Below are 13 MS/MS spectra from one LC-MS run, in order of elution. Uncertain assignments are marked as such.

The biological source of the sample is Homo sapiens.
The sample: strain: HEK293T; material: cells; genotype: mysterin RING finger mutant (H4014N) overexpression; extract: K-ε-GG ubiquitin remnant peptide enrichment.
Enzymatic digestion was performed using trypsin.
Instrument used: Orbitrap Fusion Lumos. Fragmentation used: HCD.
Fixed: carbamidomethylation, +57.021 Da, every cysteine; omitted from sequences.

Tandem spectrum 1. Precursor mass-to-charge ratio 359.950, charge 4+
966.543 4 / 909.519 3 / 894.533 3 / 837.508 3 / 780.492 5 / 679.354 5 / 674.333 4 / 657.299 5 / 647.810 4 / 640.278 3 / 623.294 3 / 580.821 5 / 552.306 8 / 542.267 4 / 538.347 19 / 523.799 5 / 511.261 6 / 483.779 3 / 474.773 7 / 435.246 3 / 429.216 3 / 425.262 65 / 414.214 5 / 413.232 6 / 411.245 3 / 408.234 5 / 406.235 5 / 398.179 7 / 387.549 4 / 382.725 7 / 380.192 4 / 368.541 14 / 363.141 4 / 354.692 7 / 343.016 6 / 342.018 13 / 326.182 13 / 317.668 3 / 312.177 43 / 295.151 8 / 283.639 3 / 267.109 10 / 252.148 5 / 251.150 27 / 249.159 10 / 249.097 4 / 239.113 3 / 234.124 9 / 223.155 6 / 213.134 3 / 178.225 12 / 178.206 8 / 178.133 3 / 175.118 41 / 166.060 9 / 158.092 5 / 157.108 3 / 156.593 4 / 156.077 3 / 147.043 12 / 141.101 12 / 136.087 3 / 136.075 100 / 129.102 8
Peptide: YLHENK[GG]IIHR, probability 0.99
Monoisotopic mass: 1435.7684 Da | Matched intensity: 62% | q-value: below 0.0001
Matched peaks:
- 136.08: imm(Y)
- 156.59: y2^2
- 157.11: y1-18
- 158.09: y1-17
- 175.12: y1
- 213.13: y3^2
- 223.16: int. LH-28
- 239.11: int. HE-28
- 249.10: int. HE-18
- 249.16: a2
- 251.15: int. LH
- 267.11: int. HE
- 295.15: y2-17
- 312.18: y2
- 380.19: int. LHE
- 387.55: y8^3
- 408.23: y3-17
- 414.21: b3
- 425.26: y3
- 538.35: y4
- 580.82: y8^2
- 623.29: int. HENK[GG]
- 640.28: b5-17
- 657.30: b5
- 780.49: y5
- 894.53: y6

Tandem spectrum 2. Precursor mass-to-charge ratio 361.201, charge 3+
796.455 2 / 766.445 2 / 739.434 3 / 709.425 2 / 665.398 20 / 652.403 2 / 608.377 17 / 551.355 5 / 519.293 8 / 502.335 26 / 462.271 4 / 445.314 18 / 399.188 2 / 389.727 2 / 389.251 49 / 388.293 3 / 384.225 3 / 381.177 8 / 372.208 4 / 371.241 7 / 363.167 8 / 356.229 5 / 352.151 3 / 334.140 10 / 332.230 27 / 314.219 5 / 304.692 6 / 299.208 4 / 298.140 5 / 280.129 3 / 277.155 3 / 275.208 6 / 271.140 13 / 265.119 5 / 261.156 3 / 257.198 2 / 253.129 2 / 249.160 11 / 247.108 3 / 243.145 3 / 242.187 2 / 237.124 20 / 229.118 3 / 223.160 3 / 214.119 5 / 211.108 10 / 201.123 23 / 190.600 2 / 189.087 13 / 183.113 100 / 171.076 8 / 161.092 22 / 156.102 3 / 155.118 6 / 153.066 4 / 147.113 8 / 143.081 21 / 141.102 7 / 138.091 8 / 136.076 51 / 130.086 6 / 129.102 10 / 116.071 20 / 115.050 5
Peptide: EVSTYIK[GG]K, probability 0.99
Monoisotopic mass: 1080.5815 Da | Matched intensity: 36% | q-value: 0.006
Matched peaks:
- 129.10: y1-18
- 130.09: y1-17
- 136.08: imm(Y)
- 147.11: y1
- 201.12: a2
- 211.11: b2-18
- 229.12: b2
- 298.14: b3-18
- 334.14: int. STY-18
- 352.15: int. STY
- 371.24: y2-18
- 389.25: y2
- 399.19: b4-18
- 502.34: y3
- 519.29: int. YIK[GG]
- 665.40: y4
- 766.45: y5

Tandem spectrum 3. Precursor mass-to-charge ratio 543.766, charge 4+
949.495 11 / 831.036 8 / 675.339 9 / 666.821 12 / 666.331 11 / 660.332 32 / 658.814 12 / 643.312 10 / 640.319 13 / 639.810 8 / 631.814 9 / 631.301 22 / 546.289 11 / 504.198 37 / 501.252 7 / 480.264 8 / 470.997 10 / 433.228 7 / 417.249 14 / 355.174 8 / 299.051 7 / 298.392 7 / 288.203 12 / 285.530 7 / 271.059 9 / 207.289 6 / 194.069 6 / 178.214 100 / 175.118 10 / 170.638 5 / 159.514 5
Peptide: QK[GG]QASHAQLGDAYDQEIR, probability 0.90
Monoisotopic mass: 2171.0356 Da | Matched intensity: 32% | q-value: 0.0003
Matched peaks:
- 175.12: y1
- 288.20: y2
- 417.25: y3
- 631.30: b11-17^2
- 639.81: b11^2
- 643.31: y5-17
- 660.33: y5
- 666.33: b12-18^2
- 666.82: b12-17^2
- 675.34: b12^2

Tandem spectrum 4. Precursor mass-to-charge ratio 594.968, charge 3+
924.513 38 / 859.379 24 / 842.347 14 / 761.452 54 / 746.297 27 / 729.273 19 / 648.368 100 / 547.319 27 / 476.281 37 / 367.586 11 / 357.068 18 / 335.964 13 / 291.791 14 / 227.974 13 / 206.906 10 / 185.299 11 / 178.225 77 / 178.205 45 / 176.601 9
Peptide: INSDDSNLYLTASK[GG]K, probability 0.90
Monoisotopic mass: 1781.8796 Da | Matched intensity: 60% | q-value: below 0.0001
Matched peaks:
- 476.28: y3
- 547.32: y4
- 648.37: y5
- 729.27: b7-17
- 746.30: b7
- 761.45: y6
- 842.35: b8-17
- 859.38: b8
- 924.51: y7

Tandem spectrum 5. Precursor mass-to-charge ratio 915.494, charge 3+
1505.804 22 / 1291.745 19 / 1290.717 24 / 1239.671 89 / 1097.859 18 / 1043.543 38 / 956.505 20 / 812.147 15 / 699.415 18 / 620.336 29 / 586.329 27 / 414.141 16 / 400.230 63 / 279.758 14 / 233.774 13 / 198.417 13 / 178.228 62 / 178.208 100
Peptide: AK[GG]AAIHQILTENTPVSEQLSVPQR, probability 0.90
Monoisotopic mass: 2743.4617 Da | Matched intensity: 55% | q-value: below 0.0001
Matched peaks:
- 400.23: y3
- 586.33: y5
- 620.34: y11^2
- 699.42: y6
- 956.51: y8
- 1043.54: y9
- 1239.67: y11
- 1290.72: b11
- 1505.80: b13

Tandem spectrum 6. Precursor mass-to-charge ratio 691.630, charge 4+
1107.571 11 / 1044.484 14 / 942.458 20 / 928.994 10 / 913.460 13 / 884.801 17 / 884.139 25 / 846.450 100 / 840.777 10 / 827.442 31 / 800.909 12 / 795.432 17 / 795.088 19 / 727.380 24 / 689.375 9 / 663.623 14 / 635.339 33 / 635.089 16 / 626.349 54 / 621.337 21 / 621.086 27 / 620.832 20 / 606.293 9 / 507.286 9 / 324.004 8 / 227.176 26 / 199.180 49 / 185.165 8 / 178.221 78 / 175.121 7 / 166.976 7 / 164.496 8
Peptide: ILGPGLNK[GG]AGKFPSLLTHNENMVAK, probability 0.75 / ILGPGLNKAGK[GG]FPSLLTHNENMVAK, probability 0.10
Localization is not certain.
Matched peaks (best match):
- 199.18: a2
- 227.18: b2
- 620.83: y22^4
- 621.09: y22^4 M+1
- 621.34: y22^4 M+2
- 635.09: y23^4
- 635.34: y11^2
- 727.38: y13^2
- 795.09: y21^3
- 800.91: y14^2
- 827.44: y22^3
- 846.45: y23^3
- 884.14: y24^3
- 928.99: y17^2
- 942.46: y8

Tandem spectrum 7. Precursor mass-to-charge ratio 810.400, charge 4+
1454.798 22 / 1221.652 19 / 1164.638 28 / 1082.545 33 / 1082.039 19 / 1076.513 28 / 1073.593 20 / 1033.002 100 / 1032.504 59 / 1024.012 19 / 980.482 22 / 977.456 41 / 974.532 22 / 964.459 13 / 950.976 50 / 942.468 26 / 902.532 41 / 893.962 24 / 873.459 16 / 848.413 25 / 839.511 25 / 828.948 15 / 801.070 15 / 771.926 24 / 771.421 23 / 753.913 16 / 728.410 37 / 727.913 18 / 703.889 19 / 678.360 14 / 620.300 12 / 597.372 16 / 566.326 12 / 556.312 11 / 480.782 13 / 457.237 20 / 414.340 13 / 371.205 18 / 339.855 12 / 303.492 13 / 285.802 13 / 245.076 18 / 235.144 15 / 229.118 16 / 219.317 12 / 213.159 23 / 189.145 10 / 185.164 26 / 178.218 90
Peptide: LVEYDIDEVVYDEDSPYQNIK[GG]ILHSK, probability 0.99
Monoisotopic mass: 3237.5718 Da | Matched intensity: 52% | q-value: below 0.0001
Matched peaks:
- 185.16: a2
- 213.16: b2
- 371.21: y3
- 597.37: y5
- 620.30: b5
- 727.91: y11^2
- 771.42: y12^2
- 771.93: y12^2 M+1
- 828.95: y13^2
- 839.51: y6
- 848.41: b7
- 942.47: y15-17^2
- 950.98: y15^2
- 977.46: b8
- 1024.01: y16-17^2
- 1032.50: y16^2
- 1033.00: y16^2 M+1
- 1076.51: b9
- 1082.04: y17^2
- 1082.55: y17^2 M+1
- 1454.80: y11

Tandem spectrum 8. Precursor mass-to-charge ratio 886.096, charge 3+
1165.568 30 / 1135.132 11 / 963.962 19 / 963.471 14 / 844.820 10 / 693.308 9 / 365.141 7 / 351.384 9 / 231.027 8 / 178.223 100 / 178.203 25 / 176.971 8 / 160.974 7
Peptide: ELM[Oxidation]ELVWGTK[GG]SSPGLSDTIFCR, probability 0.60
Matched peaks:
- 963.47: y16^2
- 1165.57: y10

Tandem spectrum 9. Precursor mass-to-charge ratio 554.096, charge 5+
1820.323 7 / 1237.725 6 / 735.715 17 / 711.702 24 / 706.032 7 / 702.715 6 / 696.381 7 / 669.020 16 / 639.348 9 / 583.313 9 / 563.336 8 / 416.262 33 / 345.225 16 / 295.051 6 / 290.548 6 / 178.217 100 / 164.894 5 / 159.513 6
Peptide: KATAAVIFLHGLGDTGHGWAEAFAGIR, probability 0.60
Matched peaks:
- 345.23: y3
- 416.26: y4
- 563.34: y5
- 711.70: b21^3

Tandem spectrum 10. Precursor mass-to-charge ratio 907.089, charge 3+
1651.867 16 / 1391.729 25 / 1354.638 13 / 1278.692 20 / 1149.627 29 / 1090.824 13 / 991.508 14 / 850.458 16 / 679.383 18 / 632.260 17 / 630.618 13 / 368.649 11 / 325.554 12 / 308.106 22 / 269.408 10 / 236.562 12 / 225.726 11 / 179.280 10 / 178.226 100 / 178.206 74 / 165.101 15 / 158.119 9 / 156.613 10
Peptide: FCEDWMQAFLNGAK[GG]GGNPFLFR, probability 0.90
Monoisotopic mass: 2718.2471 Da | Matched intensity: 28% | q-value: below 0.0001
Matched peaks:
- 308.11: b2
- 679.38: y5
- 850.46: y7
- 991.51: y17^2
- 1149.63: y9
- 1391.73: y12
- 1651.87: y14

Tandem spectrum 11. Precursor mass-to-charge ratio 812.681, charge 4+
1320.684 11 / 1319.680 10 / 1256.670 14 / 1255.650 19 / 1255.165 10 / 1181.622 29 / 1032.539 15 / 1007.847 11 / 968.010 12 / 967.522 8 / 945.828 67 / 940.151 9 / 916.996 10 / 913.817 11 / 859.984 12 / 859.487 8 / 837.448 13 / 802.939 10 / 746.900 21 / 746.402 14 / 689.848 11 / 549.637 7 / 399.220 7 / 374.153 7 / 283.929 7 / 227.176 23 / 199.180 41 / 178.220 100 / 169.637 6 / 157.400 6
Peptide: LLADPTGAFGK[GG]ETDLLLDDSLVSIFGNRR, probability 0.90
Monoisotopic mass: 3246.6885 Da | Matched intensity: 52% | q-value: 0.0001
Matched peaks:
- 199.18: a2
- 227.18: b2
- 689.85: y12^2
- 746.40: y13^2
- 746.90: y13^2 M+1
- 802.94: y14^2
- 859.49: y15^2
- 859.98: y15^2 M+1
- 917.00: y16^2
- 945.83: y25^3
- 967.52: y17^2
- 1007.85: y27^3
- 1181.62: y20^2
- 1255.17: y21^2

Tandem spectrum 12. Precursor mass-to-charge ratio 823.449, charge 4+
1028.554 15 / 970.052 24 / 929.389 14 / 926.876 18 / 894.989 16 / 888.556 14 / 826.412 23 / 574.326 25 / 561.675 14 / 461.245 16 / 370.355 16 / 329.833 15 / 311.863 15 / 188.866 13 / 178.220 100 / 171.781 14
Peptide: IPCVDAGLISPLVQLLNSK[GG]DQEVLLQTGR, probability 0.60
Matched peaks:
- 461.25: y4
- 574.33: y5
- 826.41: b8

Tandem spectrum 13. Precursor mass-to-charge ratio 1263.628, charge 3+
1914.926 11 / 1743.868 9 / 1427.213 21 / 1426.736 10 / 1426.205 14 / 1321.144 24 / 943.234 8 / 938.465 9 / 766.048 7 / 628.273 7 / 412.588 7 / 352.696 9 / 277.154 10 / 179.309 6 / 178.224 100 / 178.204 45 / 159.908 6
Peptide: YLLQYQEPIPCEQLVTALCDIK[GG]QAYTQFGGK, probability 0.35 / YLLQYQEPIPCEQLVTALCDIKQAYTQFGGK[GG], probability 0.25
Localization is not certain.
Matched peaks (best match):
- 277.15: b2
- 628.27: int. PCEQL
- 938.47: b7
- 1321.14: y22^2
- 1426.21: y24^2
- 1914.93: y16